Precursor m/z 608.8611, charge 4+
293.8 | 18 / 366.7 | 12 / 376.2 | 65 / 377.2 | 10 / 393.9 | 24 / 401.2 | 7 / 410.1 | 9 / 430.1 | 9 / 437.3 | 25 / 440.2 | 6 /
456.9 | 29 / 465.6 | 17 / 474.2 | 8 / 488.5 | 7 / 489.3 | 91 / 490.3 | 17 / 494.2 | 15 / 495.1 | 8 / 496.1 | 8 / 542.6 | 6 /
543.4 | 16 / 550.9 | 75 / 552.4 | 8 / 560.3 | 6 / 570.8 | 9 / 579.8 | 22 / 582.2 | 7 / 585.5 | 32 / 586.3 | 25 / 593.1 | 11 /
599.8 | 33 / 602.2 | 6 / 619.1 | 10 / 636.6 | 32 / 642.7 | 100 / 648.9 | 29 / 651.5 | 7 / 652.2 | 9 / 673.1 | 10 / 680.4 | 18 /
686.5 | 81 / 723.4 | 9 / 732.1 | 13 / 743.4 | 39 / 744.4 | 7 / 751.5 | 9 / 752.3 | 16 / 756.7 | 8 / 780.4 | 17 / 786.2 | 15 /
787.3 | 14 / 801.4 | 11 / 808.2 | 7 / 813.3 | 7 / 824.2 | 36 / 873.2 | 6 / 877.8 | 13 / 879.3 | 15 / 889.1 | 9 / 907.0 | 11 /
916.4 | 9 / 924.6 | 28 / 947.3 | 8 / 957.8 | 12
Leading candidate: (tmt)-IGC(cam)LLSGGLDSSLVAASLLK(tmt) (confidence 0.99)
Formula: C102[13C]8H192N24[15N]2O32S | Monoisotopic mass: 2431.4126 Da | Explained intensity: 36% | Bonds covered: 10 of 19 | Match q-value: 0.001 | Order taken from the database: I1-C3, D10-S11, S12-V14, A15-S17
Labelled peaks:
- y1, 376.2
- y2, 489.3
- y12^2, 723.4
- y14^2, 780.4
- y15^2, 824.2
- b3, 560.3
- b9^2, 550.9
- b11^2, 652.2
- b14^2, 801.4
- b17^2, 916.4
- b12-18^2, 686.5
- y13^2 or b13^2, 752.3
- y1 13C, 377.2
- y2 13C, 490.3

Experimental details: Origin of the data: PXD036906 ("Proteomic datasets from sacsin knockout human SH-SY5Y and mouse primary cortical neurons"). The sample comes from Mus musculus. The study asks how loss of sacsin, the protein mutated in the inherited cerebellar ataxia ARSACS, causes cellular deficits. Sacsin knockout and wild type human SH-SY5Y cells and mouse primary cortical neurons were profiled by proteome, phosphoproteome, kinome and surfaceome analyses. The single run here is a TMT-multiplexed primary neuron proteome search result that combines both genotypes. Enzyme: trypsin. Fragmentation used: CID. Fragments were measured at unit resolution, so match them within 0.5 m/z.